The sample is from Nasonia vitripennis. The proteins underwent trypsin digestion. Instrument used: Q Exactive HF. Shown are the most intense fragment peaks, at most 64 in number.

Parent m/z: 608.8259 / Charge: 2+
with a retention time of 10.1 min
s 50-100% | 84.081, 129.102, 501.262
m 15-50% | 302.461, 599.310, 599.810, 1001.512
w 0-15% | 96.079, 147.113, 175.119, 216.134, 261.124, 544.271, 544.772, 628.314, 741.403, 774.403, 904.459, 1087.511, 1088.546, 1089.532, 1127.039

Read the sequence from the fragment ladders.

With m/z 608.8259 and charge 2+, the precursor has a neutral mass of 1215.637 Da.

The y ladder begins at 19.018 (water plus a proton) and is read from the C-terminus:
y1 175.119: +156.101 = R
y(n) 628.314: +453.195 = an unread stretch
y(n) 741.403: +113.089 = L/I
y(n) 904.459: +163.056 = Y
y(n) 1001.512: +97.053 = P
y(n) 1088.546: +87.034 = S
Last y -> MH+ (whole peptide): 128.10 = K

The steps fix KSPYL(453.195 Da)R, where a mass stands for residues that they leave open. Mass does not tell L from I, so L stands for either.

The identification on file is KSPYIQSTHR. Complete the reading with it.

The gap of 453.195 is QSTH, calculated 453.197.
Whole peptide: calculated 1215.636 Da, measured 1215.637.

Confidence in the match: 0.99
Peak assignments: {"84.081": "immonium K-NH3", "175.119": "y1", "216.134": "b2", "261.124": "int(PY)", "501.262": "y8(2+)", "544.772": "y9(2+)", "599.810": "parent-H2O(2+)", "628.314": "y5", "741.403": "y6", "904.459": "y7", "1001.512": "y8", "1088.546": "y9"}